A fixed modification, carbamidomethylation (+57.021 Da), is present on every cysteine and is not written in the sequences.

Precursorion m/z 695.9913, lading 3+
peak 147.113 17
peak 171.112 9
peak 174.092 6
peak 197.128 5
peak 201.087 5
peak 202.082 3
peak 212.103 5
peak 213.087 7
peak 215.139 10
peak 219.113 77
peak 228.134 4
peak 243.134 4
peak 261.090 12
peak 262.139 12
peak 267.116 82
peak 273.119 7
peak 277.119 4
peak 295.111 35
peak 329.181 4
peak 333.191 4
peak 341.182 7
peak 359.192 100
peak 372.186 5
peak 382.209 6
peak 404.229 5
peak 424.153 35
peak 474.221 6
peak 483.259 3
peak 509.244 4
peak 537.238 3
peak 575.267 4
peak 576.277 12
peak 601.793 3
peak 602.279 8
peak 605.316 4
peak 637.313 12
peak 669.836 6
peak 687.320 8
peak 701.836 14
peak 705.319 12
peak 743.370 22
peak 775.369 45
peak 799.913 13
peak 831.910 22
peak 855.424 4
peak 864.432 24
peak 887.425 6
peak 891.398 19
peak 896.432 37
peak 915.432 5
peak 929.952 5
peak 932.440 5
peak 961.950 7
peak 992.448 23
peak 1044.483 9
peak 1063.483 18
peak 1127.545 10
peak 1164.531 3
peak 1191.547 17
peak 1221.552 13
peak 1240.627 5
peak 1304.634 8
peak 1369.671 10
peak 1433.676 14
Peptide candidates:
#1 YMEIFEANRPM(+15.99)LTDPDK - 99%
Formula: C91H140N22O30S2 | Precursor mass error: -1.3 ppm | Share of listed intensity explained: 63% | Cleavages seen: 13 of 16 | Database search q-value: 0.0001 | Measured neutral mass: 2084.952 Da | Residues the ladder does not order: N8-R9, P10-L12
Assigned peaks:
m/z 147.11: y1
m/z 262.14: y2
m/z 359.19: y3
m/z 474.22: y4
m/z 575.27: y5
m/z 932.44: y8
m/z 601.79: y10++
m/z 637.31: y11++
m/z 701.84: y12++
m/z 775.37: y13++
m/z 831.91: y14++
m/z 896.43: y15++
m/z 961.95: y16++
m/z 295.11: b2
m/z 424.15: b3
m/z 537.24: b4
m/z 341.18: y3-H2O
m/z 605.32: y11-CH4SO++
m/z 669.84: y12-CH4SO++
m/z 743.37: y13-CH4SO++
m/z 799.91: y14-CH4SO++
m/z 864.43: y15-CH4SO++
m/z 887.43: y15-H2O++
m/z 929.95: y16-CH4SO++
m/z 267.12: a2
m/z 509.24: a4
m/z 197.13: int. LT-H2O
m/z 201.09: int. EA
m/z 213.09: int. DP
m/z 215.14: int. LT
m/z 243.13: int. EI
m/z 261.09: int. ME
m/z 277.12: int. FE
Further peaks fit a co-eluting peptide: GLGTATWEGDAWK (2+), giving b2 171.11, b3 228.13, b4 329.18, y2 333.19, y3 404.23, y5 576.28, y6 705.32, y7 891.40, y8 992.45, y9 1063.48, y10 1164.53, y11 1221.55

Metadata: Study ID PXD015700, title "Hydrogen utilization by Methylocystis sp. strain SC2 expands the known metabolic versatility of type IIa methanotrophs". Species of origin: Methylocystis hydrogenophila. Experimental condition: strain: SC2; material: cells. The protease here was trypsin. Spectra were acquired on Q Exactive.